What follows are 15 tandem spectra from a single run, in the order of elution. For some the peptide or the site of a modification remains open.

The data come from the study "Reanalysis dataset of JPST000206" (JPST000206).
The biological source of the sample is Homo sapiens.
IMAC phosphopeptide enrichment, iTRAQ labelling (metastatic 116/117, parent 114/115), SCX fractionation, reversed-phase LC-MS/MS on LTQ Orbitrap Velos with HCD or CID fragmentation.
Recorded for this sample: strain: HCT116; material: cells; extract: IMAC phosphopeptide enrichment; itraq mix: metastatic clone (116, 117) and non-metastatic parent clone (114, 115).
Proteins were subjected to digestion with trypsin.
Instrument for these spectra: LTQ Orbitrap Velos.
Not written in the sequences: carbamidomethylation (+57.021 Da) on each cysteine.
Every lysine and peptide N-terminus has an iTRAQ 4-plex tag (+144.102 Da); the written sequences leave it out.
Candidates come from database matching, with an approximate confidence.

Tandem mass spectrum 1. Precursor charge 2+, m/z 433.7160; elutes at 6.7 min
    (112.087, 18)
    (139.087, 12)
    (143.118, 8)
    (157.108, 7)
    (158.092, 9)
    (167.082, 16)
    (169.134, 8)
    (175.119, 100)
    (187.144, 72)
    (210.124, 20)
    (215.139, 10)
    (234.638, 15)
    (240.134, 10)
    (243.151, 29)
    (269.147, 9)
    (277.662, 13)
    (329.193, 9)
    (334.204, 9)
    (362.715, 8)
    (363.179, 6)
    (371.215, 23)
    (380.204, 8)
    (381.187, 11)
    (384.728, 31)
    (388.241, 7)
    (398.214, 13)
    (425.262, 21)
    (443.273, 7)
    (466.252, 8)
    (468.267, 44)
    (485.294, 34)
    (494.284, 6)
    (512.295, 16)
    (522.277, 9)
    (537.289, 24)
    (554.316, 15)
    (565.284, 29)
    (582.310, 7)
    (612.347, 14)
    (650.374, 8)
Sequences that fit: not identified

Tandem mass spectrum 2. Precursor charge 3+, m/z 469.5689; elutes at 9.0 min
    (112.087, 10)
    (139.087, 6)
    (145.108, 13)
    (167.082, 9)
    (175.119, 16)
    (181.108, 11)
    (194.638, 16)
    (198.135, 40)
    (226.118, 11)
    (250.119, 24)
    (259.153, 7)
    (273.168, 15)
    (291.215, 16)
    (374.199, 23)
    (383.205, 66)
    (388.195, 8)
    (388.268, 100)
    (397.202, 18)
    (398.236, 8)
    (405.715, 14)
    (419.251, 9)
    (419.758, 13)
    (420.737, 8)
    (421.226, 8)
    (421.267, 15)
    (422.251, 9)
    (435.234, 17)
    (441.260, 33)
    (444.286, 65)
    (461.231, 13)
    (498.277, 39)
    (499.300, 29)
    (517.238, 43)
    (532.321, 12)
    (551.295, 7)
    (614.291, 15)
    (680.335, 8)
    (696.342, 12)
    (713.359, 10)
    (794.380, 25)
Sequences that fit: not identified

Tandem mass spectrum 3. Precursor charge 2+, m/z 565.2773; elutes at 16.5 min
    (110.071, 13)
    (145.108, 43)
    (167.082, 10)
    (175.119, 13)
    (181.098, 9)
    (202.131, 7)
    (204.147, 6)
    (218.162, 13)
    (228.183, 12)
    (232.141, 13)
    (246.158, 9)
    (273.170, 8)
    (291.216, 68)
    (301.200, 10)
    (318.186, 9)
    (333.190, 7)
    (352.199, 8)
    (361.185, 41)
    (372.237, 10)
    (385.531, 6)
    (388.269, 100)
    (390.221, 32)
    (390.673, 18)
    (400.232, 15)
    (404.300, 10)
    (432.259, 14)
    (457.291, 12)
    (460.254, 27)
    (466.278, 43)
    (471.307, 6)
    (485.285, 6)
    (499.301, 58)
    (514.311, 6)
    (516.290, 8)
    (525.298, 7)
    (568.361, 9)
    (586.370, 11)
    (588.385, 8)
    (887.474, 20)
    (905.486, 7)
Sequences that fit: unidentified

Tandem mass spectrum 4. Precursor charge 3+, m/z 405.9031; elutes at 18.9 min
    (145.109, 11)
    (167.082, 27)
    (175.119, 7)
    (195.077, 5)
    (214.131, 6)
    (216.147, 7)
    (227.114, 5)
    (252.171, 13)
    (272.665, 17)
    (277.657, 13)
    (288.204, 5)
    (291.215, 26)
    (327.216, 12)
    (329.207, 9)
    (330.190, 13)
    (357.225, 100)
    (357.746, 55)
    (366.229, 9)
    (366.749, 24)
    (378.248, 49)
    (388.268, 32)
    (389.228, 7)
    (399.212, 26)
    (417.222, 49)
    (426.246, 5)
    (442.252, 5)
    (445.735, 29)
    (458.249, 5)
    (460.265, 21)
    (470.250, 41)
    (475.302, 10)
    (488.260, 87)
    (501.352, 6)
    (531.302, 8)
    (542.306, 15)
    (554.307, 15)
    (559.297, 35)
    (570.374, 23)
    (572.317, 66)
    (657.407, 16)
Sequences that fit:
1) LWDLQQLR (long shot)
Marked peaks: 175.119 = y(1), 288.204 = y(2), 272.665 = y(4)²⁺, 657.407 = y(5), 329.207 = y(5)²⁺, 559.297 = b(3), 531.302 = a(3), 145.109 = tag ion

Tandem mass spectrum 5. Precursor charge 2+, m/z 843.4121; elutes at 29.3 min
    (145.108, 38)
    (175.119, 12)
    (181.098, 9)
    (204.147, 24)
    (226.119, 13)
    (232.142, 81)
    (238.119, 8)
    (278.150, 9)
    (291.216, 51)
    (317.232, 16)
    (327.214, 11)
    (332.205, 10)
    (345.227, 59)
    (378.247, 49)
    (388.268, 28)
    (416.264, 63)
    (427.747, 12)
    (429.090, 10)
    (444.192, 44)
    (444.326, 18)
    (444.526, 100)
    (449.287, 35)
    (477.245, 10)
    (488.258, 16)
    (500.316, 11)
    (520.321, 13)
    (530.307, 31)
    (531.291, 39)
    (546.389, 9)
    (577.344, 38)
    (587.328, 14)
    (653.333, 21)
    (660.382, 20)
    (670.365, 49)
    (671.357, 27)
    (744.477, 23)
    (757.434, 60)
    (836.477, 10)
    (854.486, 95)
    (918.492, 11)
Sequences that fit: unidentified

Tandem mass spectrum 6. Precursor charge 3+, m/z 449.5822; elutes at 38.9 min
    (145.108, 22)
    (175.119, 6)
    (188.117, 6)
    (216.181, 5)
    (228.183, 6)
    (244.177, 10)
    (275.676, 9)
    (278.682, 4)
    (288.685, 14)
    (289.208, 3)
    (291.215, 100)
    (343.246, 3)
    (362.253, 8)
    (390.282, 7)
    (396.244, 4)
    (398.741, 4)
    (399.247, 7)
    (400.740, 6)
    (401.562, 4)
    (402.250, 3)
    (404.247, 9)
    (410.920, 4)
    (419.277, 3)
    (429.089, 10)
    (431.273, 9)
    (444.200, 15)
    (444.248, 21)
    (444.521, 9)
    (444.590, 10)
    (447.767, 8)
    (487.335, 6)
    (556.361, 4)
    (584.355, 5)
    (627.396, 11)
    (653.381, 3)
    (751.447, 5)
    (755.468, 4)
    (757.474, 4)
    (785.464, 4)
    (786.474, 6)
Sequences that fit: not identified

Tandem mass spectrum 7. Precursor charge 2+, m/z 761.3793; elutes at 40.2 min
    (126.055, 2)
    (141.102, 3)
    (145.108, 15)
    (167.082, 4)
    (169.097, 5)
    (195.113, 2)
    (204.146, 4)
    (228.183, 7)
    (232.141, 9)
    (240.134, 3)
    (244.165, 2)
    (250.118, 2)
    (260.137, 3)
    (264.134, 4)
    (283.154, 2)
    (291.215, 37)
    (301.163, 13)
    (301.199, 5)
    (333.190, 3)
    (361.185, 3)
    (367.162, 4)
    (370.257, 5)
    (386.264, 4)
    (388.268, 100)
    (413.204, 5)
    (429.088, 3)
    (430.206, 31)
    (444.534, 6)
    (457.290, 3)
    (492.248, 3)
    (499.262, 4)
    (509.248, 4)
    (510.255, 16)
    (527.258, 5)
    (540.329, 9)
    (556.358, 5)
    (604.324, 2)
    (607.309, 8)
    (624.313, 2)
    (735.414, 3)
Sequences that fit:
1) SES(ph)PPPLSDPK (likely)
Marked peaks: 291.215 = y(1), 388.268 = y(2), 232.141 = b(1), 361.185 = b(2), 370.257 = y(2)-H2O, 430.206 = b(3)-H3PO4, 527.258 = b(4)-H3PO4, 624.313 = b(5)-H3PO4, 204.146 = a(1), 333.190 = a(2), 195.113 = internal PP, 413.204 = internal PLSD, 510.255 = internal PPLSD, 607.309 = internal PPPLSD, 145.108 = tag ion

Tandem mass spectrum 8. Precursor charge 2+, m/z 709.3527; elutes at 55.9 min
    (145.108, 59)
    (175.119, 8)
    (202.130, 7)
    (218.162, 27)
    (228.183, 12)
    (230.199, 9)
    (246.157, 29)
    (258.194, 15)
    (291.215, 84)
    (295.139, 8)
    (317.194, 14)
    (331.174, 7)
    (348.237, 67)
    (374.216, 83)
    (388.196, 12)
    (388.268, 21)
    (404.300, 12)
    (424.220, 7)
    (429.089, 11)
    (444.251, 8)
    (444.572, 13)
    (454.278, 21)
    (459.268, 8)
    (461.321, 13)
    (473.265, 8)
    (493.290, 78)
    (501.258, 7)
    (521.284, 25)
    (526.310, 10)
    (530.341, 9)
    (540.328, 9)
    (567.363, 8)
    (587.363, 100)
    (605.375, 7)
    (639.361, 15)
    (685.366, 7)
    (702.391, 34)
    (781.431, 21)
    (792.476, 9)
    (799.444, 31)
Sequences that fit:
1) GEGLT(ph)PYQGK (likely)
Marked peaks: 291.215 = y(1), 348.237 = y(2), 639.361 = y(4), 202.130 = b(1), 331.174 = b(2), 388.196 = b(3), 459.268 = y(3)-NH3, 145.108 = tag ion

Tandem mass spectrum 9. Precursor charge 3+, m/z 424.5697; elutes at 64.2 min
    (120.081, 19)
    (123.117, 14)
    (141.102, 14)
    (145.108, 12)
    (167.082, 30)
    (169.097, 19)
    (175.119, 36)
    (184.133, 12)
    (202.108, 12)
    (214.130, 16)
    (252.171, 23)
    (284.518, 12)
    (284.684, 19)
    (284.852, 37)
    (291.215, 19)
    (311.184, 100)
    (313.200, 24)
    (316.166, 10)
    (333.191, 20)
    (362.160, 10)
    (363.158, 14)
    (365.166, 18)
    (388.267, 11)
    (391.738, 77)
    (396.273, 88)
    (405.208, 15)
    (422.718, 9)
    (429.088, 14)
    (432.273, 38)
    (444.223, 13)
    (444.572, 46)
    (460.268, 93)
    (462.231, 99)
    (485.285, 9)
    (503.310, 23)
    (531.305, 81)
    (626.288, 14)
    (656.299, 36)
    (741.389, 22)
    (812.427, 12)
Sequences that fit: unknown

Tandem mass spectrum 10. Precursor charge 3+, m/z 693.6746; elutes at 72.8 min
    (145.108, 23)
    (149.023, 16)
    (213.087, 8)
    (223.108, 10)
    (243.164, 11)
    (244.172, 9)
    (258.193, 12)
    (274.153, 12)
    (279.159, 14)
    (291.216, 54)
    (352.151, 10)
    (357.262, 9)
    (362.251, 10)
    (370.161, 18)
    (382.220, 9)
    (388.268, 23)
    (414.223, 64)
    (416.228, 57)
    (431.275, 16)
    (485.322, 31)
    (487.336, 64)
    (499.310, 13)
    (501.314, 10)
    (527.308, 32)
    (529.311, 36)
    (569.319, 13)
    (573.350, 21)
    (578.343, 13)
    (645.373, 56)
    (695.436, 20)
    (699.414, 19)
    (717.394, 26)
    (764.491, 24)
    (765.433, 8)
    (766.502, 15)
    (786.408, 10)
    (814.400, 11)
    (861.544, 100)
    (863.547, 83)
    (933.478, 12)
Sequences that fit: no confident match

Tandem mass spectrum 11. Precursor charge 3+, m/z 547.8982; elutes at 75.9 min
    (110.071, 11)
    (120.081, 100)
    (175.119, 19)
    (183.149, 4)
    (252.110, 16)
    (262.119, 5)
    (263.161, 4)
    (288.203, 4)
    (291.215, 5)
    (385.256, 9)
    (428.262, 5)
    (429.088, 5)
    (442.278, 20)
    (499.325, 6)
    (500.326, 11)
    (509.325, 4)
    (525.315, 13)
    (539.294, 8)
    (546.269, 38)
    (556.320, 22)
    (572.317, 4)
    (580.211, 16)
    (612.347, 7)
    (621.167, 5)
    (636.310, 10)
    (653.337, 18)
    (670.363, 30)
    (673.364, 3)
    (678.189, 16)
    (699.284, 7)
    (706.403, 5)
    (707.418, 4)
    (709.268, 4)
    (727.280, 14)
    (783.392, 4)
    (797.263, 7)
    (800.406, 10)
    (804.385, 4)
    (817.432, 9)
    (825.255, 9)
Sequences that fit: no reliable match

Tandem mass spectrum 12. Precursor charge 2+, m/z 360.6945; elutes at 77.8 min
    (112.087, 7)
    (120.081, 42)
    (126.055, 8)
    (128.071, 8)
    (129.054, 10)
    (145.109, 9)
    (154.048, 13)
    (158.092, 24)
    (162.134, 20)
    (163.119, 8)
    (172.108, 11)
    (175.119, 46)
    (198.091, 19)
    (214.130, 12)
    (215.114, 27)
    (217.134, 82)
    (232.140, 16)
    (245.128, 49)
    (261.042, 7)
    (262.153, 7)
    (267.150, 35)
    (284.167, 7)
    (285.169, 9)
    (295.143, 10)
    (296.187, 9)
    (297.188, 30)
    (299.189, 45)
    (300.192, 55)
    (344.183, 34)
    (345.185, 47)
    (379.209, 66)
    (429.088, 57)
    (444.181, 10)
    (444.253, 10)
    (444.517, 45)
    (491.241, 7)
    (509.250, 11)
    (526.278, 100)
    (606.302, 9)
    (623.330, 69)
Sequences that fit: unidentified

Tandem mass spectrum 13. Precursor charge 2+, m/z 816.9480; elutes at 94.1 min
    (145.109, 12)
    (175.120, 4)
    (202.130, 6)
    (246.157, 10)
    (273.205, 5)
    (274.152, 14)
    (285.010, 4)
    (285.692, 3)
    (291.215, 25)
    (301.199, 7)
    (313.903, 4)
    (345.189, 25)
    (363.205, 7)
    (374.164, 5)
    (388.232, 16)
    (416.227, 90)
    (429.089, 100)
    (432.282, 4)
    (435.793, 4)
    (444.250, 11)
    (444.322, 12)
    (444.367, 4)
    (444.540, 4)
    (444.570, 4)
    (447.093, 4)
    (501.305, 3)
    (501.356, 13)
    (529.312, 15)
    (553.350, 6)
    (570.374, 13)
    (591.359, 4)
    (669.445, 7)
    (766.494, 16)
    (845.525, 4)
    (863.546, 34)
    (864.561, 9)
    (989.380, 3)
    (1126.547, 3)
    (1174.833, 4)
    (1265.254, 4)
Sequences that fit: no peptide assigned

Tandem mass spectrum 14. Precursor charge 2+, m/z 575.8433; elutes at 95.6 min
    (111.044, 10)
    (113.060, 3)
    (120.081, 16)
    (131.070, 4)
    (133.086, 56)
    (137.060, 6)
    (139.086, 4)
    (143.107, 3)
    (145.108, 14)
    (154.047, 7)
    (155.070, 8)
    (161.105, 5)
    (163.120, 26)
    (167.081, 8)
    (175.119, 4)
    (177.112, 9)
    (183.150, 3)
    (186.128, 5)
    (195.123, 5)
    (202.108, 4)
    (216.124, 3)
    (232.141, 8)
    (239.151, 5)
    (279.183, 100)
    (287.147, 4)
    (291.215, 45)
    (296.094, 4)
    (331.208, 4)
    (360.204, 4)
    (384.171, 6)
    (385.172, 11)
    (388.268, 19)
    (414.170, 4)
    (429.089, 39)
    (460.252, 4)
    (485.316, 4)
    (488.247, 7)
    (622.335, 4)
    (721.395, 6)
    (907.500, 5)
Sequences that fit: no reliable match

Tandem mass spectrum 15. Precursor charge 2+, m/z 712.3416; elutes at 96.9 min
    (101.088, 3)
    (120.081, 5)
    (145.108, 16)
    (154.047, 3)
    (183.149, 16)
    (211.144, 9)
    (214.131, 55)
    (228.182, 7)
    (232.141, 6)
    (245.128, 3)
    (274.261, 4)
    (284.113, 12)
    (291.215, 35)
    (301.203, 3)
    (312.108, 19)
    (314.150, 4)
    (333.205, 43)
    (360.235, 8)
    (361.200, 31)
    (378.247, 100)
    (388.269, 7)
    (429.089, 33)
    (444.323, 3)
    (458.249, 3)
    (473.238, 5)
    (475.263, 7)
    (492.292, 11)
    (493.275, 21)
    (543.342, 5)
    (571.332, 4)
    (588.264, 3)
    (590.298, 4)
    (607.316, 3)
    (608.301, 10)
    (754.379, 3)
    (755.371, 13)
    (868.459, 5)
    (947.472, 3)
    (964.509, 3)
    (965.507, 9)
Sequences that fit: unidentified